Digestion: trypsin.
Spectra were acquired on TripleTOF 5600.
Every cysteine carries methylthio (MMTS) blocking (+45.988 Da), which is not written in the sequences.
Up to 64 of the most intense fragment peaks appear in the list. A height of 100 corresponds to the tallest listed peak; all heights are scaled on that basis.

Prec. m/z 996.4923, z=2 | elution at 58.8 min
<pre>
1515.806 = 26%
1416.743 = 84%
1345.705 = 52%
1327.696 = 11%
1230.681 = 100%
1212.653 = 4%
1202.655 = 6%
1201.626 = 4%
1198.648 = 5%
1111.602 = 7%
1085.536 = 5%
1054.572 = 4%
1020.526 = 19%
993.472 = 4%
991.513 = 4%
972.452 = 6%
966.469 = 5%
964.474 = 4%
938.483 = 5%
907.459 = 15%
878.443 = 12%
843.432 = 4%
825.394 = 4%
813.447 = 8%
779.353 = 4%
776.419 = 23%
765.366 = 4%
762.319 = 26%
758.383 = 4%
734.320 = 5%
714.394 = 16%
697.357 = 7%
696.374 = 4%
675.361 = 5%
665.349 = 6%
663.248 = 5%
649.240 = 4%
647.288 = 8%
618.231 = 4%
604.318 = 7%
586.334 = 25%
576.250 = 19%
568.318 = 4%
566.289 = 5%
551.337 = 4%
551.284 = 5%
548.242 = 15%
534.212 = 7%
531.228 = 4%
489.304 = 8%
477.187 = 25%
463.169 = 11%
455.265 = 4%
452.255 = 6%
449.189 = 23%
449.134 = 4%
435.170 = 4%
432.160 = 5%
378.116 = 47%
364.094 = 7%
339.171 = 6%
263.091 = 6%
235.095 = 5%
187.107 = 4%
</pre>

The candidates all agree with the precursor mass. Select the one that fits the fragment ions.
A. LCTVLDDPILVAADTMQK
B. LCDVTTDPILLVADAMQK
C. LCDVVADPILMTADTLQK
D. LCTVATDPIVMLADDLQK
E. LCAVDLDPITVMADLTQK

C (LCDVVADPILMTADTLQK). Matched b and y ions by option: 2 for A, 7 for B, 17 for C, 1 for D and 5 for E.

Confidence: 99%
Ion assignments:
a2: 235.10
b2: 263.09
internal CDV: 364.09
b3: 378.12
a4: 449.19
internal PILM: 455.27
internal CDVV: 463.17
b4: 477.19
y4: 489.30
b5: 576.25
b6: 647.29
y6: 675.36
a7: 734.32
b7: 762.32
y7: 776.42
y8: 907.46
b9: 972.45
y9: 1020.53
b10: 1085.54
y11-18: 1212.65
y11: 1230.68
y12-18: 1327.70
y12: 1345.71
y13: 1416.74
y14: 1515.81